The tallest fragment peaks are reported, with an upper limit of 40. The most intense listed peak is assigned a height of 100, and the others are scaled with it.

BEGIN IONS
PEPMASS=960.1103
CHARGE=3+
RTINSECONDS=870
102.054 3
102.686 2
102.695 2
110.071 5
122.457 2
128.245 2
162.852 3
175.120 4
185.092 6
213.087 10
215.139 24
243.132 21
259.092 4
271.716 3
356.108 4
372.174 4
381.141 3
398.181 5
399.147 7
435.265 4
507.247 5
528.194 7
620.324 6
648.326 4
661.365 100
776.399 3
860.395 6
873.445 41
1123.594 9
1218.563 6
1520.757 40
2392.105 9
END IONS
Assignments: 175.120 [y1]; 435.265 [y3]; 661.365 [y5]; 776.399 [y6]; 873.445 [y7]; 1123.594 [y9]; 1520.757 [y12]; 2392.105 [y21]; 243.132 [b2]; 372.174 [b3]; 215.139 [a2]; 185.092 [DP-CO internal]; 213.087 [DP internal]; 259.092 [EE internal]; 398.181 [PWN internal]; 399.147 [PDGE internal]; 528.194 [PDGEE internal]; 648.326 [PWNHL internal]; 102.054 [immonium E]; 110.071 [immonium H]
Interpretation: LEEDPDGEEGSSIPWNHLPDPEIFR
Chance of being right: 90%
Other possibilities: none
Elemental formula: C127H184N32O45
Calculated monoisotopic mass: 2877.3093 Da
Mass error: -0.1 ppm
Share of listed intensity explained: 88%
Bonds covered: 10 of 24

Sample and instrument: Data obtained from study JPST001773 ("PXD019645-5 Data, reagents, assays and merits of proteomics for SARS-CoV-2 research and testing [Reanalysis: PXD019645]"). Digest: trypsin. The instrument in this experiment was Orbitrap Fusion Lumos.